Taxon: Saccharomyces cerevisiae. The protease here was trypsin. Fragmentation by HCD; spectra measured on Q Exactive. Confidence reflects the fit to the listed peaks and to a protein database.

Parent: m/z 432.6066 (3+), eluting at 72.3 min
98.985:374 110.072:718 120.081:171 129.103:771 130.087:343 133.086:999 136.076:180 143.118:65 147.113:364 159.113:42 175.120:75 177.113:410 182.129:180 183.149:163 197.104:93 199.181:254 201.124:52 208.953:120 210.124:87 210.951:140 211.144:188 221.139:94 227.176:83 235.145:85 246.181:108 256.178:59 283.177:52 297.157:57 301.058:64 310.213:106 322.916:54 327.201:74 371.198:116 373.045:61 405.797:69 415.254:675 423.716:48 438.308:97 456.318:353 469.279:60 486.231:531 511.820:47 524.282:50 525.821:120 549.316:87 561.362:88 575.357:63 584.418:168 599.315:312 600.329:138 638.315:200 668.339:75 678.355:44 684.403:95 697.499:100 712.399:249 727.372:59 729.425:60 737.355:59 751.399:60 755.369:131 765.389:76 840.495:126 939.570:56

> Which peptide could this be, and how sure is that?
RVN[Deamidated]DIIKPLVK
Posterior probability: 98%

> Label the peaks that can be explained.
129.103: y1-H2O, 486.231: b4, 147.113: y1, 456.318: y4, 130.087: y1-NH3, 599.315: b5, 712.399: b6, 584.418: y5, 840.495: b7, 525.821: b9^2, 246.181: y2, 310.213: internal PLV, 697.499: y6, 438.308: y4-H2O, 684.403: a6, 405.797: y7^2, 575.357: b10^2, 469.279: b8^2, 256.178: b2, 511.820: y9-H2O^2